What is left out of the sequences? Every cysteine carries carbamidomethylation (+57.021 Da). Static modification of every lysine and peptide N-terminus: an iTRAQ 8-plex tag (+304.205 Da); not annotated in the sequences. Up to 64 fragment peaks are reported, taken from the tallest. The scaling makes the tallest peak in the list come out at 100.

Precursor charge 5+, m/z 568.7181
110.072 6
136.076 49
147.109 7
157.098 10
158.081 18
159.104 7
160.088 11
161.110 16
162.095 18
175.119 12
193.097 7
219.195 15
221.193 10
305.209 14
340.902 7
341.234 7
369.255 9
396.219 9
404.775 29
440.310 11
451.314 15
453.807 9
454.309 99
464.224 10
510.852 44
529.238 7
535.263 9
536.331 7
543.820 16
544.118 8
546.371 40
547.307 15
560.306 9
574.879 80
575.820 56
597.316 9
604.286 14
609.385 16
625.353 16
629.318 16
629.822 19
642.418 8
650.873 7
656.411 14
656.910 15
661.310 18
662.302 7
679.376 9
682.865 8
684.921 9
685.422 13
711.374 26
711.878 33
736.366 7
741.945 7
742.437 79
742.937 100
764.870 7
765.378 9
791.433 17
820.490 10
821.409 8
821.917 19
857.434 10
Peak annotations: 175.119 -> y1, 629.318 -> y9++, 736.366 -> y11++, 764.870 -> y12++, 369.255 -> b1++, 404.775 -> b2++, 454.309 -> b3++, 510.852 -> b4++, 546.371 -> b5++, 574.879 -> b6++, 656.411 -> b7++, 684.921 -> b8++, 742.437 -> b9++, 820.490 -> b11++, 157.098 -> int(VG), 136.076 -> Y immonium, 305.209 -> tag ion, 629.822 -> y9++ 13C, 656.910 -> b7++ 13C, 685.422 -> b8++ 13C, 742.937 -> b9++ 13C, 765.378 -> y12++ 13C
First choice: KAVIAGYGDVGKGCAAAM[+31.9898]R
Estimated confidence: 0.85
Runners-up: something else (confidence 0.15)
PTMs: dioxidation on M18
Formula: C101[13C]21H207N34[15N]3O35S2
Calculated mass: 2838.5612 Da
Mass error: -2.5 ppm
Intensity explained: 56%
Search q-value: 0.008
Protein's organism: Phaeodactylum tricornutum
Measured neutral mass: 2838.554 Da

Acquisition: Source species: Phaeodactylum tricornutum. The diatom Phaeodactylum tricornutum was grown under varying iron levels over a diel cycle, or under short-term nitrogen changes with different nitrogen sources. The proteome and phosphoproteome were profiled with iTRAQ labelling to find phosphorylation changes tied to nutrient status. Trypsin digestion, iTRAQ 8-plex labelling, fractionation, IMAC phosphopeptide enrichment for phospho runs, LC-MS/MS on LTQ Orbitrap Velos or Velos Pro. Conditions of this sample: material: cells. Proteins were proteolysed with trypsin. Instrument of acquisition: LTQ Orbitrap Velos.